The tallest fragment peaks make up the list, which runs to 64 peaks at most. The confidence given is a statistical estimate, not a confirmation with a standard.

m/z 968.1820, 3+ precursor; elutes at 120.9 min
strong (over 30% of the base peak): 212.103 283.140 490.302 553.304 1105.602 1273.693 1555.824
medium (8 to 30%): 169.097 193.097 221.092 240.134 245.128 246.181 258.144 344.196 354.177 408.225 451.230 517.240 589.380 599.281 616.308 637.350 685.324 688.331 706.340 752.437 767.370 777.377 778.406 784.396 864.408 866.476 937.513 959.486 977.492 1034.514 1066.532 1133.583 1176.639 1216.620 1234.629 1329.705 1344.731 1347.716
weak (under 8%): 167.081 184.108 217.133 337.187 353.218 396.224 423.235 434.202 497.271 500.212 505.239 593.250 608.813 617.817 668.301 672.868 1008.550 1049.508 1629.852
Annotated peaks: 246.18 -> y2; 490.30 -> y4; 752.44 -> y6; 866.48 -> y7; 937.51 -> y8; 1008.55 -> y9; 1105.60 -> y10; 553.30 -> y10++; 1176.64 -> y11; 1273.69 -> y12; 637.35 -> y12++; 1344.73 -> y13; 672.87 -> y13++; 1555.82 -> y15; 221.09 -> b2; 593.25 -> b5; 706.34 -> b6; 777.38 -> b7; 864.41 -> b8; 977.49 -> b9; 1034.51 -> b10; 1133.58 -> b11; 1234.63 -> b12; 617.82 -> b12++; 1347.72 -> b13; 1629.85 -> b16; 688.33 -> b6-H2O; 959.49 -> b9-H2O; 1216.62 -> b12-H2O; 608.81 -> b12-H2O++; 1329.71 -> b13-H2O; 193.10 -> a2; 169.10 -> int(AP); 184.11 -> int(PN-CO); 212.10 -> int(PN); 217.13 -> int(PF-CO); 240.13 -> int(APA); 245.13 -> int(PF); 258.14 -> int(SLG); 283.14 -> int(PNA); 337.19 -> int(APAP); 344.20 -> int(VPF); 354.18 -> int(NAPA); 396.22 -> int(LPNA); 408.23 -> int(PAPAA); 451.23 -> int(PNAPA); 517.24 -> int(PAANY); 616.31 -> int(PAANYV)
Candidates:
1. GYEDKLASLGVTLPNAPAPAANYVPFVK	confident, 99%
Precursor error: -1.2 ppm | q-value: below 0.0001 | Taxon: Ruegeria pomeroyi | Neutral mass: 2901.524 Da | Order not fixed by the main ion series: G1-Y2, E3-K5, P14-N15, Y23-V24, P25-F26, V27-K28

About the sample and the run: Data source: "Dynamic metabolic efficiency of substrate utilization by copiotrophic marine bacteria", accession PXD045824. The study covers Alteromonas macleodii and Ruegeria pomeroyi DSS-3. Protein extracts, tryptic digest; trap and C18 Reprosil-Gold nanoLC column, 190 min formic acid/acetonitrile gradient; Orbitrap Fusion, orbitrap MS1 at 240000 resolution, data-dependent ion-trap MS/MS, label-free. Recorded for this sample: strain: DSS-3; material: cells; medium: acetate. The proteins underwent trypsin digestion. Instrument for these spectra: Orbitrap Fusion.